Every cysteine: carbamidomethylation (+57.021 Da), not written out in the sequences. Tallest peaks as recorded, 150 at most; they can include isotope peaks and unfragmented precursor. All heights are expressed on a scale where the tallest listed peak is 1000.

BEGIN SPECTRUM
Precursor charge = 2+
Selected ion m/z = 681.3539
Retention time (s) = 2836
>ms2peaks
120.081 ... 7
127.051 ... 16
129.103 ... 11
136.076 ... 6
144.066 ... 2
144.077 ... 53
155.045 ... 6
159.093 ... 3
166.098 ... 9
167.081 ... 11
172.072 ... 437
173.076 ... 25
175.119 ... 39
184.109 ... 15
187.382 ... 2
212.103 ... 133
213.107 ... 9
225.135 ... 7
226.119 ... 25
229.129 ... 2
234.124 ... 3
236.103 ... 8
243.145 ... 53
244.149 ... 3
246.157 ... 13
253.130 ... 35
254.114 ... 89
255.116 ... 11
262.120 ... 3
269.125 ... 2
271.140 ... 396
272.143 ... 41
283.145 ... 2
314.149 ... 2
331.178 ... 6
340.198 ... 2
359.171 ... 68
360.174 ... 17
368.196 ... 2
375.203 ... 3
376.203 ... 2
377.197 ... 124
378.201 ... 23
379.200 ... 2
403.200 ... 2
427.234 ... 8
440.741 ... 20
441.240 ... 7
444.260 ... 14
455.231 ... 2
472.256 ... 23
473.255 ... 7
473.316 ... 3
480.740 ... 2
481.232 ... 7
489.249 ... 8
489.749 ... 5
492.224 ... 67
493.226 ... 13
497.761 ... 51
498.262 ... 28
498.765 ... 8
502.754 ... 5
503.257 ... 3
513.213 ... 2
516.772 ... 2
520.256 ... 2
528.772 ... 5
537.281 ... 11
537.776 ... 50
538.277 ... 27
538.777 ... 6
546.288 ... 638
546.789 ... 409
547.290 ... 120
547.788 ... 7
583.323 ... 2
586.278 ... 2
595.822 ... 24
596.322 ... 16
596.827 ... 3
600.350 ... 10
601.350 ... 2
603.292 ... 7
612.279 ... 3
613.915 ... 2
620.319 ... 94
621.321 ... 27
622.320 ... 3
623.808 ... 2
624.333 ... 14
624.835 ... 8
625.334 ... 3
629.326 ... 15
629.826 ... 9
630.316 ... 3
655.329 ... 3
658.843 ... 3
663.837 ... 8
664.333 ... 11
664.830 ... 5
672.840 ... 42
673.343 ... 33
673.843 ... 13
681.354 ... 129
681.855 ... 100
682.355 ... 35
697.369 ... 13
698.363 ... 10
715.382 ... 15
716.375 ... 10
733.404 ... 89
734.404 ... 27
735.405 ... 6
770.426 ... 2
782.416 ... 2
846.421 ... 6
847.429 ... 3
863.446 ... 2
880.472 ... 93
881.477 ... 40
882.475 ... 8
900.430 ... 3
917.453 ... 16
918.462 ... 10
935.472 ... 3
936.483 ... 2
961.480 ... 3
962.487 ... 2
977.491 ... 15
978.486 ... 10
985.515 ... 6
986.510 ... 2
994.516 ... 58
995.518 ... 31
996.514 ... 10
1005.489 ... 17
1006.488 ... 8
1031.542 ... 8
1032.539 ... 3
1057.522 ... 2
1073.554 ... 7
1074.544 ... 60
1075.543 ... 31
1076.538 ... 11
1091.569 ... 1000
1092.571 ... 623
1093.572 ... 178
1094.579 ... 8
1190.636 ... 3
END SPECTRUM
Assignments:
mz,ion
175.119,y1
246.157,y2
377.197,y3
492.224,y4
620.319,y5
733.404,y6
880.472,y7
440.741,y7++
994.516,y8
497.761,y8++
1091.569,y9
546.288,y9++
1190.636,y10
595.822,y10++
624.333,y11++
172.072,b2
271.140,b3
368.196,b4
985.515,b9
229.129,y2-NH3
603.292,y5-NH3
716.375,y6-NH3
863.446,y7-NH3
977.491,y8-NH3
489.249,y8-NH3++
1073.554,y9-H2O
1074.544,y9-NH3
537.281,y9-H2O++
537.776,y9-NH3++
155.045,b2-NH3
253.130,b3-H2O
254.114,b3-NH3
612.279,b6-NH3
427.234,b8-NH3++
144.077,a2
243.145,a3
340.198,a4
672.840,precursor-NH3++
681.354,precursor++
184.109,int(PN-CO)
212.103,int(PN)
234.124,int(NF-CO)
262.120,int(NF)
359.171,int(PNF)
375.203,int(NFL)
472.256,int(PNFL)
600.350,int(PNFLK)
715.382,int(PNFLKD)
120.081,imm. F
173.076,b2 M+1
213.107,int(PN) M+1
244.149,a3 M+1
255.116,b3-NH3 M+1
272.143,b3 M+1
360.174,int(PNF) M+1
378.201,y3 M+1
379.200,y3 M+2
441.240,y7++ M+1
473.255,int(PNFL) M+1
489.749,y8-NH3++ M+1
493.226,y4 M+1
498.262,y8++ M+1
498.765,y8++ M+2
538.277,y9-NH3++ M+1
538.777,y9-NH3++ M+2
546.789,y9++ M+1
547.290,y9++ M+2
547.788,y9++ M+3
596.322,y10++ M+1
596.827,y10++ M+2
601.350,int(PNFLK) M+1
621.321,y5 M+1
622.320,y5 M+2
624.835,y11++ M+1
625.334,y11++ M+2
673.343,precursor-NH3++ M+1
673.843,precursor-NH3++ M+2
681.855,precursor++ M+1
682.355,precursor++ M+2
734.404,y6 M+1
735.405,y6 M+2
881.477,y7 M+1
882.475,y7 M+2
978.486,y8-NH3 M+1
986.510,b9 M+1
995.518,y8 M+1
996.514,y8 M+2
1075.543,y9-NH3 M+1
1076.538,y9-NH3 M+2
1092.571,y9 M+1
1093.572,y9 M+2
1094.579,y9 M+3
Likeliest peptide: NGVPNFLKDMAR (prob. 99%)
Modified residues: none
Formula: C59H96N18O17S
Monoisotopic mass: 1360.6922 Da
Error: +0.8 ppm
Share of listed intensity explained: 95%
Cleavages seen: 11 of 11

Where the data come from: Sample from Homo sapiens. Proteins were digested with trypsin. Ion dissociation was performed by HCD.